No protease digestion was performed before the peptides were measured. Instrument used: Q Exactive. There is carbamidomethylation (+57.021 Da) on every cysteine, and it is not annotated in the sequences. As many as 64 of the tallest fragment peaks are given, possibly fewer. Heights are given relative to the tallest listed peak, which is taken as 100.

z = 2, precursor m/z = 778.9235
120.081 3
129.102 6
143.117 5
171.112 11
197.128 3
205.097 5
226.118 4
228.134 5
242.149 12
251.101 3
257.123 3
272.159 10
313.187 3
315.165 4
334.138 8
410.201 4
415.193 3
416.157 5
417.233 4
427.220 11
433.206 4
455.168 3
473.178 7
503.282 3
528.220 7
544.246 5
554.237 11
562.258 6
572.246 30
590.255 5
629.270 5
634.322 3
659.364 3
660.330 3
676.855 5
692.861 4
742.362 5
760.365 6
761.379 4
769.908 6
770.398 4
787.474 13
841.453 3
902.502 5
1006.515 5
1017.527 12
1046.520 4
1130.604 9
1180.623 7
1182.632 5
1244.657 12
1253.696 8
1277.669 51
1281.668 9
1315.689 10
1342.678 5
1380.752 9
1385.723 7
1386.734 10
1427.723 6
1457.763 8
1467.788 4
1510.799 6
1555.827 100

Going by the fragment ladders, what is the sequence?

Neutral mass 1555.832 Da (precursor m/z 778.9235, 2+).

y ladder, starting at 19.018 for water plus a proton, read from the C-terminus:
y(n) 503.282: +484.264 = a gap, not read here
y(n) 787.474: +284.192 = a mass that would fit K + R
y(n) 902.502: +115.028 = D
y(n) 1017.527: +115.025 = D
y(n) 1130.604: +113.077 = L/I
y(n) 1244.657: +114.053 = N
y(n) 1315.689: +71.032 = A
y(n) 1386.734: +71.045 = A
y(n) 1457.763: +71.029 = A
MH+ minus the last y ion: 99.08 = V

Start at 1.007 (a proton) and follow the b series from the N-terminus:
b2 171.112: +170.105 = a mass that would fit A + V, or G + L/I
b3 242.149: +71.037 = A
b4 313.187: +71.038 = A
b(n) 1380.752: +1067.565 = a gap, not read here
b(n) 1467.788: +87.036 = S
What is left from the last b ion to MH+ less water: 71.04 = A

From b 1380.752, y 503.282 and the neutral mass: 326.19 = a gap, not read here

Sequence with mass gaps: VAAANLDD(284.192 Da)(326.19 Da)SA. L = Leu or Ile.

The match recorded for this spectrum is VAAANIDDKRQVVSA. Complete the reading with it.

Gap 284.192 -> KR (284.196)
Gap 326.19 -> QVV (326.195)
The peptide's calculated mass is 1555.832 Da.

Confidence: confident, 99%
Fragment assignments:
a2 143.117
b2 171.112
b3 242.149
internal AAN 257.123
b4 313.187
b5-NH3 410.201
y5 503.282
parent-H2O++ 769.908
parent-NH3++ 770.398
y7 787.474
y8 902.502
y9 1017.527
y10 1130.604
y11 1244.657
y12 1315.689
b13 1380.752
y13 1386.734
y14 1457.763
b14 1467.788